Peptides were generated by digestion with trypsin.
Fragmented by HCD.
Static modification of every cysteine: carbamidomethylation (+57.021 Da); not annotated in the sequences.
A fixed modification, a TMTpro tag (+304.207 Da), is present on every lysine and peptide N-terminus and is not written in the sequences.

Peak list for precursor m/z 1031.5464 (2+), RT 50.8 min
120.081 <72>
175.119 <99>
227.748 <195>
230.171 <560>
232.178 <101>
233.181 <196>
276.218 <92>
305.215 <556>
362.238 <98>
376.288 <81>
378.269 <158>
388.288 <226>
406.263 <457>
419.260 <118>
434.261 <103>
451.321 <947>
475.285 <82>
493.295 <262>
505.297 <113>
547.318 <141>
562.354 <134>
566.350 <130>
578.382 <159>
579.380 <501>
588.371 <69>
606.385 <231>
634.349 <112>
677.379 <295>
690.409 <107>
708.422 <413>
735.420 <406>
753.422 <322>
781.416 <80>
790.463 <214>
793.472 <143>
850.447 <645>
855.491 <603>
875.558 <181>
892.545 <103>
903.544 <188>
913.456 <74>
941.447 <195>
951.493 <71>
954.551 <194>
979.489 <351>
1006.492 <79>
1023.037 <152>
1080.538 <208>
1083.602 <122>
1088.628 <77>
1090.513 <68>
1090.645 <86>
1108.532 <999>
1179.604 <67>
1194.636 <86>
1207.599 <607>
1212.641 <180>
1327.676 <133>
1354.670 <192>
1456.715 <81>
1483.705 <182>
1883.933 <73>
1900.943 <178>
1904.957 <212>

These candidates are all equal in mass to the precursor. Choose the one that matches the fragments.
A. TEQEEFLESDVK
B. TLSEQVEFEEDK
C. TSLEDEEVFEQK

Option C.

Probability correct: 99%
Peaks accounted for:
  451.321 y1+
  579.380 y2+
  708.422 y3+
  855.491 y4+
  954.551 y5+
  1083.602 y6+
  1212.641 y7+
  1327.676 y8+
  1456.715 y9+
  406.263 b1+
  493.295 b2+
  606.385 b3+
  735.420 b4+
  850.447 b5+
  979.489 b6+
  1108.532 b7+
  1207.599 b8+
  1354.670 b9+
  1483.705 b10+
  562.354 y2-NH3+
  690.409 y3-H2O+
  1194.636 y7-H2O+
  475.285 b2-H2O+
  588.371 b3-H2O+
  1090.513 b7-H2O+
  378.269 a1+
  578.382 a3+
  951.493 a6+
  1080.538 a7+
  1179.604 a8+
  1023.037 prec-NH3++
  120.081 Imm-F
  305.215 whole tag